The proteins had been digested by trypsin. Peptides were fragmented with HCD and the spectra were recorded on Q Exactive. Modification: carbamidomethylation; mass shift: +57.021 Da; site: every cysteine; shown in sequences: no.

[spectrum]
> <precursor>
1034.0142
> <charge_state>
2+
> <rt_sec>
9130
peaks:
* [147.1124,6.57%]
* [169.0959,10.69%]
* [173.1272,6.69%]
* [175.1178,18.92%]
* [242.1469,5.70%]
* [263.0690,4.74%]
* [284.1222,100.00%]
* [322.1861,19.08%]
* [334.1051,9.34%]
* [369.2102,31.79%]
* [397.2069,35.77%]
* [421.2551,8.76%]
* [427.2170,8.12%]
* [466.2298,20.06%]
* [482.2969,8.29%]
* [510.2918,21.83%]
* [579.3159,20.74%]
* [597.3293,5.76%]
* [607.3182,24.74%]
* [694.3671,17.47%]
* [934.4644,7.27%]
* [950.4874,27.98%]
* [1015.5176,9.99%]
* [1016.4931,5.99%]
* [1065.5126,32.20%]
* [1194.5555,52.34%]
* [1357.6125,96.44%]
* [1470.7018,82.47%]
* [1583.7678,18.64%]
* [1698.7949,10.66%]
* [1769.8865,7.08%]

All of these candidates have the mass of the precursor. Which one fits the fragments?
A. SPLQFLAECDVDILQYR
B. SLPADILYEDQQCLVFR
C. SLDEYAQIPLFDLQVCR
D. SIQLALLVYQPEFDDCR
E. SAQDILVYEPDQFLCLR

(B)

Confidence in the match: 99%
Fragment assignments: 175.1178 = y1 +R | 322.1861 = y2 +F | 421.2551 = y3 +V | 694.3671 = y5 +CL | 950.4874 = y7 +QQ | 1065.5126 = y8 +D | 1194.5555 = y9 +E | 1357.6125 = y10 +Y | 1470.7018 = y11 +L | 1583.7678 = y12 +I | 1698.7949 = y13 +D | 369.2102 = b4 | 597.3293 = b6 +DI | 466.2298 = b5-H2O | 579.3159 = b6-H2O | 173.1272 = a2 | 169.0959 = int(PA) | 284.1222 = int(PAD) | 397.2069 = int(LPAD) | 510.2918 = int(PADIL)